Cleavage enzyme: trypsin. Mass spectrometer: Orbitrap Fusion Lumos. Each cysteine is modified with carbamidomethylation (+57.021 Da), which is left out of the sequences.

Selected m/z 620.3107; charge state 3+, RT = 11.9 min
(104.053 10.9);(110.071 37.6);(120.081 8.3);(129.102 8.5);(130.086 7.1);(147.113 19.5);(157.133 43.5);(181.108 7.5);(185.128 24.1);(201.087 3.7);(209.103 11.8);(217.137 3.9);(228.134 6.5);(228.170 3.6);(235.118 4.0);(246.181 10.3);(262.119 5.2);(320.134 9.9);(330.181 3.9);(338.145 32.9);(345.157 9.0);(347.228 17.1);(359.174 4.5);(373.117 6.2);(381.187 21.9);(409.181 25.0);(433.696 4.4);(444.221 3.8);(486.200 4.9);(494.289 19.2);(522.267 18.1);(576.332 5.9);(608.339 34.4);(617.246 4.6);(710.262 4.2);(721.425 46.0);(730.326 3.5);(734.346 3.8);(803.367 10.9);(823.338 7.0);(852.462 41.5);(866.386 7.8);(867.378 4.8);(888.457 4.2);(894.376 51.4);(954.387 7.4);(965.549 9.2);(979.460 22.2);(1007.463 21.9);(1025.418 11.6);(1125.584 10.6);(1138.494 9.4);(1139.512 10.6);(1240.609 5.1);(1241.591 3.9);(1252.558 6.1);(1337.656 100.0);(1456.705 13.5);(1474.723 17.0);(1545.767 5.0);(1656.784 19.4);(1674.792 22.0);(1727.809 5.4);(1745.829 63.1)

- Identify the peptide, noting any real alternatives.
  {"LAEAHPDCLMLNFTVK": "99%"}

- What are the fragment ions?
  m/z 147.11: y1
m/z 246.18: y2
m/z 347.23: y3
m/z 608.34: y5
m/z 721.43: y6
m/z 852.46: y7
m/z 965.55: y8
m/z 1125.58: y9
m/z 1240.61: y10
m/z 1337.66: y11
m/z 1474.72: y12
m/z 1545.77: y13
m/z 1674.79: y14
m/z 1745.83: y15
m/z 185.13: b2
m/z 522.27: b5
m/z 734.35: b7
m/z 894.38: b8
m/z 1007.46: b9
m/z 1138.49: b10
m/z 129.10: y1-H2O
m/z 130.09: y1-NH3
m/z 228.17: y2-H2O
m/z 1456.71: y12-H2O
m/z 1656.78: y14-H2O
m/z 1727.81: y15-H2O
m/z 157.13: a2
m/z 866.39: a8
m/z 979.46: a9
m/z 181.11: AH-CO internal
m/z 201.09: AE internal
m/z 209.10: AH internal
m/z 228.13: LN internal
m/z 235.12: HP internal
m/z 262.12: NF internal
m/z 320.13: EAH-H2O internal
m/z 338.15: EAH internal
m/z 359.17: MLN internal
m/z 373.12: PDC internal
m/z 409.18: AEAH internal
m/z 486.20: PDCL internal
m/z 617.25: PDCLM internal
m/z 730.33: PDCLML internal
m/z 104.05: M immonium
m/z 110.07: H immonium
m/z 120.08: F immonium